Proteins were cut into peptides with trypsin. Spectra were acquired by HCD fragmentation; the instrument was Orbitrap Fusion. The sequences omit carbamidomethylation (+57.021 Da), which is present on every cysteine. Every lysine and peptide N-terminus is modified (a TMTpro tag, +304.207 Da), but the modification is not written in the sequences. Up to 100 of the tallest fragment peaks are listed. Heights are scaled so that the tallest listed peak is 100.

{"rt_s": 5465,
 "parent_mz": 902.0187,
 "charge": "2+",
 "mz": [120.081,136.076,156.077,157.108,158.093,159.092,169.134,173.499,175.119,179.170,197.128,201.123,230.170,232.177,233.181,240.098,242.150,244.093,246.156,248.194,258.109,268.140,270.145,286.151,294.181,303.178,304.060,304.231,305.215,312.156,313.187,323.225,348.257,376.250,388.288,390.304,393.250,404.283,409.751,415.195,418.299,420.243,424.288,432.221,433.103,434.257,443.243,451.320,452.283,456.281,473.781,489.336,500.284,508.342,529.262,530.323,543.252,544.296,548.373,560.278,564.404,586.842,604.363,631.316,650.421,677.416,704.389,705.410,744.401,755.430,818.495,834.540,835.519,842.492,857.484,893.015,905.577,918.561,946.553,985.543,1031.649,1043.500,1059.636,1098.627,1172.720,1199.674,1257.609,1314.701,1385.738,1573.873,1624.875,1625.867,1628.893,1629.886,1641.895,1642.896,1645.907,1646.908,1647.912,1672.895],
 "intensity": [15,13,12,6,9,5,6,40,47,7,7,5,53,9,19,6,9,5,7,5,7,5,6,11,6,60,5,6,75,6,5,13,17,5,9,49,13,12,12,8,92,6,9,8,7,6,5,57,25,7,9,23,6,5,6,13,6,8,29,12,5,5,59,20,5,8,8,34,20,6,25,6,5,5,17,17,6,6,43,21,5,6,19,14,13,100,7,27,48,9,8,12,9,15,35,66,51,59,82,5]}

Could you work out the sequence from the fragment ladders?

Neutral mass 1802.023 Da (precursor m/z 902.0187, 2+).

Reading from the C-terminal end, the y series starts at water plus a proton (19.018):
y1 175.119: +156.101 = R
y2 246.156: +71.037 = A
y3 303.178: +57.022 = G
y4 432.221: +129.043 = E
y5 560.278: +128.057 = Q
y6 631.316: +71.038 = A
y7 744.401: +113.085 = L/I
y8 857.484: +113.083 = L/I
y9 985.543: +128.059 = Q
y10 1098.627: +113.084 = L/I
y11 1199.674: +101.047 = T
y12 1314.701: +115.027 = D
y13 1385.738: +71.037 = A
Spacing between the final y ion and MH+: 417.29 = L/I with the terminal +304.21

Reading from the N-terminal end, the b series starts at a proton (1.007):
b1 418.299: +417.292 = L/I with the terminal +304.21
b2 489.336: +71.037 = A
b3 604.363: +115.027 = D
b4 705.410: +101.047 = T
b5 818.495: +113.085 = L/I
b6 946.553: +128.058 = Q
b7 1059.636: +113.083 = L/I
b8 1172.720: +113.084 = L/I

Calculated mass 1802.022 Da; matched peptide LADTLQILAQEGAR. Note that the steps do not separate L from I.

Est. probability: 0.99
Identified fragments: y1-H2O+ = 157.108 | y1-NH3+ = 158.093 | y1+ = 175.119 | QE-H2O internal = 240.098 | LQ internal = 242.150 | y2+ = 246.156 | QE internal = 258.109 | y3-NH3+ = 286.151 | y3+ = 303.178 | intact tag = 305.215 | LAQ internal = 313.187 | a1+ = 390.304 | y4-NH3+ = 415.195 | b1+ = 418.299 | y8-H2O++ = 420.243 | y4+ = 432.221 | TLQI internal = 456.281 | b2+ = 489.336 | y5-NH3+ = 543.252 | y5+ = 560.278 | b3+ = 604.363 | y6+ = 631.316 | a4+ = 677.416 | b4+ = 705.410 | y7+ = 744.401 | b5+ = 818.495 | y8+ = 857.484 | prec-H2O++ = 893.015 | a6+ = 918.561 | b6+ = 946.553 | y9+ = 985.543 | a7+ = 1031.649 | b7+ = 1059.636 | y10+ = 1098.627 | b8+ = 1172.720 | y11+ = 1199.674 | y12+ = 1314.701 | y13+ = 1385.738